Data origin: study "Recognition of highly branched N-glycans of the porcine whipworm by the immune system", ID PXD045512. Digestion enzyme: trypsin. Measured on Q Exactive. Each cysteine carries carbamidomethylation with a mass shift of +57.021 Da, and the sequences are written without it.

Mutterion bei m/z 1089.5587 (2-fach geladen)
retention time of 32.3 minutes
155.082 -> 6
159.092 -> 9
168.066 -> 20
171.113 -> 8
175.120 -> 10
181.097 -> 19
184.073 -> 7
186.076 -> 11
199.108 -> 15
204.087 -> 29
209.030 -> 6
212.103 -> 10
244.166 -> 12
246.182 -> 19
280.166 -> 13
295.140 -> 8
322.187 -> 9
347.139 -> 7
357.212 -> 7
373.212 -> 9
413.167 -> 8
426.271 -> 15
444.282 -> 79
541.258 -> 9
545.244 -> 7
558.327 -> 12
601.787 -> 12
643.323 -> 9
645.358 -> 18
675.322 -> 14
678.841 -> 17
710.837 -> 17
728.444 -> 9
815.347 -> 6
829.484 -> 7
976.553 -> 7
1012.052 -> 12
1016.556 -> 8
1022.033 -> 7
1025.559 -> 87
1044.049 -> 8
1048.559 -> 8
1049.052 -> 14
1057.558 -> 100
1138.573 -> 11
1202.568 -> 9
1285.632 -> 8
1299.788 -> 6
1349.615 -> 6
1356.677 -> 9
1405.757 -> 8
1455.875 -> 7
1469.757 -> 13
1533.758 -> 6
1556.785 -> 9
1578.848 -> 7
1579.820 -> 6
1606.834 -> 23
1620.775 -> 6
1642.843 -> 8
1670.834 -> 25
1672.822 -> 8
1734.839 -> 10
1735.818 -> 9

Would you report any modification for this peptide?
Yes, this peptide carries oxidation on M1 and oxidation on M4.

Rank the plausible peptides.
1) M[Oxidation]AQM[Oxidation]NDRPIIFALSNPTVK [0.99]

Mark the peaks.
155.082 [b2-CH4SO+], 246.182 [y2+], 347.139 [b3+], 426.271 [y4-H2O+], 444.282 [y4+], 545.244 [b9++], 558.327 [y5+], 601.787 [b10++], 645.358 [y6+], 675.322 [b11++], 710.837 [b12++], 728.444 [y13++], 815.347 [b7-CH4SO+], 829.484 [y8+], 976.553 [y9+], 1057.558 [prec-CH4SO++], 1138.573 [b10-CH4SO+], 1202.568 [b10+], 1285.632 [b11-CH4SO+], 1299.788 [y12+], 1356.677 [b12-CH4SO+], 1455.875 [y13+], 1469.757 [b13-CH4SO+], 1533.758 [b13+], 1556.785 [b14-CH4SO+], 1620.775 [b14+], 1670.834 [b15-CH4SO+], 1734.839 [b15+]

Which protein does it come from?
Malic enzyme (M514_03287, A0A085NL52), residues 423 to 441 (not unique: other genes encoding it, 1).

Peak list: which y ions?
y2, y4, y5, y6, y8, y9, y12 and y13.

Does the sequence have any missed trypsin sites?
Missed sites: 0.